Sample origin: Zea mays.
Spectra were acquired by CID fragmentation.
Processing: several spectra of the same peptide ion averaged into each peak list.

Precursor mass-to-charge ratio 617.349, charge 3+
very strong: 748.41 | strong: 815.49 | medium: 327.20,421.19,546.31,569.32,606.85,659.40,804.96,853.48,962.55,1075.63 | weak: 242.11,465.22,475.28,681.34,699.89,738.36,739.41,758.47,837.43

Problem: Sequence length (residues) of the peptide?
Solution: 17 amino acid residues.

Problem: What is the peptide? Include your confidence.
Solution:
* SGPLPWHLFGVLAQSLK (99%)

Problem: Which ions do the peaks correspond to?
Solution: {"y4": 475.28, "y5": 546.31, "y6": 659.40, "y7": 758.47, "y8": 815.49, "y9": 962.55, "y10": 1075.63, "y11²⁺": 606.85, "y12²⁺": 699.89, "y13²⁺": 748.41, "y14²⁺": 804.96, "y15²⁺": 853.48, "y15³⁺": 569.32, "b3": 242.11, "y13-H2O²⁺": 739.41, "PWH internal": 421.19, "PWHLF internal": 681.34, "PWHLFG internal": 738.36}